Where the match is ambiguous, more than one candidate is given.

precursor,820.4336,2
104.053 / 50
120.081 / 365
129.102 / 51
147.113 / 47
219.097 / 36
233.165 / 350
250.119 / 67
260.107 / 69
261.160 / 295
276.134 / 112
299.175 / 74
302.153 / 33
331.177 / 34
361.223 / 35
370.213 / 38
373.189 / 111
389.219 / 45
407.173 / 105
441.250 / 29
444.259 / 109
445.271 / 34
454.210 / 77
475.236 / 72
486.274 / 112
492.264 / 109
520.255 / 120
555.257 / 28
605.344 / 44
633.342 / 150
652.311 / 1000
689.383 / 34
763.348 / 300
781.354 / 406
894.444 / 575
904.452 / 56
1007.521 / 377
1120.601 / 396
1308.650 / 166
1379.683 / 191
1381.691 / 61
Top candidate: IFAGMLLIEPTC(cam)FK
Match confidence: 0.99
PTMs: carbamidomethylation on C12 | Chemical formula: C77H122N16O19S2 | Monoisotopic mass: 1638.8514 Da | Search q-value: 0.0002 | Order taken from the database: I1-F2, C12-F13
Annotated peaks:
104.053 imm. M
120.081 imm. F
129.102 y1-H2O
147.113 y1
233.165 a2
260.107 internal AGM
261.160 b2
276.134 internal FAG
302.153 internal GML
361.223 a4
373.189 internal AGML
389.219 b4
407.173 internal FAGM
454.210 y3
492.264 a5
520.255 b5
555.257 y4
605.344 a6
633.342 b6
652.311 y5
763.348 y6-H2O
781.354 y6
894.444 y7
1007.521 y8
1120.601 y9
1308.650 y11
1379.683 y12

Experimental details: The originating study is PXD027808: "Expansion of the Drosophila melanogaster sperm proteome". Biological source: Drosophila melanogaster. Conditions of this sample: strain: w1118; material: sperm from seminal vesicles; time: 7 days old; medium: cornmeal medium. Digestion of the proteins employed trypsin. The data come from Q Exactive.